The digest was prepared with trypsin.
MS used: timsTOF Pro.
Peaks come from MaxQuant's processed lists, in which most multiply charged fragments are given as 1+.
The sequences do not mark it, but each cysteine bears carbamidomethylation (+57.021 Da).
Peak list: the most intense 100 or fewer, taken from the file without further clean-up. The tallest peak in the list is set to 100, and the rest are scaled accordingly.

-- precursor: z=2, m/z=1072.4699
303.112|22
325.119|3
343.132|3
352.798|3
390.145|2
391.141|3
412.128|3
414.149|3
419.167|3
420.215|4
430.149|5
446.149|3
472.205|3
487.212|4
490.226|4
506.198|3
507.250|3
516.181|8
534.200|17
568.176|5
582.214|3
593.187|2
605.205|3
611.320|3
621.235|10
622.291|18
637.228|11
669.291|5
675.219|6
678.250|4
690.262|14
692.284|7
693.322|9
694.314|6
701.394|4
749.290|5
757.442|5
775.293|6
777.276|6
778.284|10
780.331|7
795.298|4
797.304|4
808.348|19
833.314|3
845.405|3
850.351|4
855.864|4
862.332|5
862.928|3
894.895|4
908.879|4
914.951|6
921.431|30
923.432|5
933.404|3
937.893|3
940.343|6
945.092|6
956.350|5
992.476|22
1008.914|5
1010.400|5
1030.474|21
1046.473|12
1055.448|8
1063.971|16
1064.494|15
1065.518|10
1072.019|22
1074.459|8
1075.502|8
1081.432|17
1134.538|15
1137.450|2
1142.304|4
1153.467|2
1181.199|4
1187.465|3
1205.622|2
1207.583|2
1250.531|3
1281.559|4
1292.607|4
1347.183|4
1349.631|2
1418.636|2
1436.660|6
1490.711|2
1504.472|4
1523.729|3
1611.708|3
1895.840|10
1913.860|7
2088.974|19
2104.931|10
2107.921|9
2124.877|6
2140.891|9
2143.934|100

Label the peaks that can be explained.
303.112	b3
390.145	b4
490.226	y4-NH3
507.250	y4
516.181	b6-H2O
534.200	b6
621.235	b7
622.291	y5
690.262	b8-H2O
693.322	y6
777.276	b9-H2O
795.298	b9
808.348	y7
921.431	y8
992.476	y9
1010.400	b12
1046.473	y10-NH3
1063.971	parent-NH3++
1081.432	b13
1134.538	y11
1292.607	y13
1349.631	y14
1418.636	y15-H2O
1436.660	y15
1523.729	y16
1895.840	y21-NH3
2143.934	parent

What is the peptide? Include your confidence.
CAASGSSSSGSAAAALDADCSLK (firm, 99%)

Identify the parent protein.
Lysophosphatidylserine lipase ABHD12 (Abhd12, Q99LR1), residues 15 to 37.